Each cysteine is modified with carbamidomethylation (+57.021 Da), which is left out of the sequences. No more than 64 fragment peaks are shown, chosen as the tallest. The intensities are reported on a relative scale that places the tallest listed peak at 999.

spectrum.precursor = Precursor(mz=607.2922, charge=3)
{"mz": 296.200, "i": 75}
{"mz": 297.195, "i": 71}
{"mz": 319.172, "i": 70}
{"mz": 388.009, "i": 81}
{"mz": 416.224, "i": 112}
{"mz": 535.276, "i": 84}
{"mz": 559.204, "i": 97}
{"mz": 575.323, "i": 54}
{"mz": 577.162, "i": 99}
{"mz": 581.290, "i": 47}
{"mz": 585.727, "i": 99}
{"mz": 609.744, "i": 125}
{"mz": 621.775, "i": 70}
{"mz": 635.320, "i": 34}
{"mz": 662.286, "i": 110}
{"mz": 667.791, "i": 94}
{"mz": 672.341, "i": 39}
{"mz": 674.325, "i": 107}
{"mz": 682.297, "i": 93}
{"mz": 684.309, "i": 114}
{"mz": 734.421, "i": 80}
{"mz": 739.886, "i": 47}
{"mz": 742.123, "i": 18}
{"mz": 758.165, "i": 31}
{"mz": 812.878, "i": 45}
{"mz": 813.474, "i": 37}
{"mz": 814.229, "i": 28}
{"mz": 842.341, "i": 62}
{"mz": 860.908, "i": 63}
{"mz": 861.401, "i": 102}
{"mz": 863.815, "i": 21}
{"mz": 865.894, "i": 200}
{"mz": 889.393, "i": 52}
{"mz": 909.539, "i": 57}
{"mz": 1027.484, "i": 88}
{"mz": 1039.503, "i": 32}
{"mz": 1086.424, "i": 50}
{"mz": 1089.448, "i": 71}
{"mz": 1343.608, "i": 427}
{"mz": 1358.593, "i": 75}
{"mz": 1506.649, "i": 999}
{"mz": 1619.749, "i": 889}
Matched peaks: 682.30 -> y5; 842.34 -> y6 +C; 621.78 -> y9^2 +RPF; 1343.61 -> y10 +T; 1506.65 -> y11 +Y; 1619.75 -> y12 +I; 860.91 -> y13^2 +T; 734.42 -> b6; 296.20 -> b3-H2O; 813.47 -> b7-H2O
Proposed peptide: VTIYTRPFCPYCSR
Confidence: secure
Lower-ranked matches: nothing close
Elemental formula: C81H122N22O22S2
Theoretical neutral mass: 1818.8545 Da
Intensity explained: 54%
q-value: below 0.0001
Protein's organism: Caulobacter vibrioides
Order taken from the database: P7-F8, P10-R14

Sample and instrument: Source species: Caulobacter vibrioides NA1000. The sample: strain: NA1000; medium: PYE. The enzyme used for digestion was trypsin. Source instrument: timsTOF Pro.